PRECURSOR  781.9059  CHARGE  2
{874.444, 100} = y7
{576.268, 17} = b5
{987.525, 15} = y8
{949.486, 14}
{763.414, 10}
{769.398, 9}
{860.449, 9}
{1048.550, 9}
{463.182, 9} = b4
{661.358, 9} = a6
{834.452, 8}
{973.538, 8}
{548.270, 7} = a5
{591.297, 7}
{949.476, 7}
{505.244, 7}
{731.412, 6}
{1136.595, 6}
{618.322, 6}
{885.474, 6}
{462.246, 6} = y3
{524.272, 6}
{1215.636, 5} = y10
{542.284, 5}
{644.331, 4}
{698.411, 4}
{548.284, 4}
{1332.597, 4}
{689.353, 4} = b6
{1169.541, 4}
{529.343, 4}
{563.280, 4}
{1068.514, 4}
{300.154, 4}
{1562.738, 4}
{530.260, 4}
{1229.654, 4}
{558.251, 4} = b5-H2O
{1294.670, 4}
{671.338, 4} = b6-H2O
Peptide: AFEDLLPDSITWR
P(correct): 0.90
Alternative assignments: n/a
PTMs: none
Elemental formula: C72H107N17O22
Calculated monoisotopic mass: 1561.7777 Da
Precursor mass error: +12.5 ppm
Cleavages seen: 5 of 12
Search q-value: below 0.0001
Observed mass: 1561.797 Da
Further peaks fit a co-eluting peptide: GITNFHVPSDIIVDASM[+15.9949]AALVR, charge 3, m/z 781.41; its peaks: y5 529.343, y7 763.414, b7 769.398, y8 834.452, y9 949.476, y10 1048.550, b10 1068.514, b12 1294.670

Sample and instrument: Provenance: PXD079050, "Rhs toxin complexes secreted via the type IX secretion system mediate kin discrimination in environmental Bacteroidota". The biological material was derived from Chryseobacterium nematophagum. Sample conditions: material: culture supernatant (secreted proteins); time: overnight culture; extract: TCA precipitation. Digest: trypsin. Spectra from timsTOF HT.